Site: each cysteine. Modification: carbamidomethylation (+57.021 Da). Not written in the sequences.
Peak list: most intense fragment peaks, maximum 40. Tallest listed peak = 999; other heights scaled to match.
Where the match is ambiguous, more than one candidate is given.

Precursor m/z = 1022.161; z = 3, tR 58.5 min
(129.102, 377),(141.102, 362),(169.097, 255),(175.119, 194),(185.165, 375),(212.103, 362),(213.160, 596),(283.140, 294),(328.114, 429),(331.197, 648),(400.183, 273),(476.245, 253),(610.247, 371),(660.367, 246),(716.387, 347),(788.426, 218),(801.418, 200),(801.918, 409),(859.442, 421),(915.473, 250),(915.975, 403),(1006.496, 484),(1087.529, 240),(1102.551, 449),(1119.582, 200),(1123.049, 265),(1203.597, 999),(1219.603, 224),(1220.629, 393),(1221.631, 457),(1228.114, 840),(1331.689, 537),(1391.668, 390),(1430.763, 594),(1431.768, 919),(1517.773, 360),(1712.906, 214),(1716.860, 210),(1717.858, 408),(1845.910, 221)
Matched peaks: 175.119 -> y1 +R | 476.245 -> y4 +ETA | 660.367 -> y6 +AI | 788.426 -> y7 +Q | 1102.551 -> y10 +NEA | 1203.597 -> y11 +T | 1331.689 -> y12 +K | 1517.773 -> y13 +W | 1845.910 -> y16 +AEQ | 1087.529 -> y19(2+) +NDV | 1123.049 -> y20(2+) +A | 1228.114 -> y22(2+) +PL | 1391.668 -> y25(2+) +PDD | 169.097 -> b2 +AP | 283.140 -> b3 +N | 610.247 -> b6 +PDD | 1219.603 -> y22-NH3(2+) | 141.102 -> a2 | 212.103 -> internal PN | 328.114 -> internal PDD | 400.183 -> internal ANDV
Peptide call: APNPDDPLANDVAEQWKTNEAQAIETAR 0.99
Molecular formula: C130H202N38O48
Theoretical neutral mass: 3063.4534 Da
Protein: Ubiquitin-conjugating enzyme E2 N (UBE2N, P61088)
Position in protein: 114-141
Measured neutral mass: 3063.461 Da

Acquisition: The sample under study is from Homo sapiens. Recorded for this sample: clinical group: histologically normal; time: adult; material: natural killer cells; extract: basic reversed-phase peptide fractionation; method: basic reversed-phase fractionation, LTQ Orbitrap Elite; fraction: 23. Fragmentation was carried out by HCD.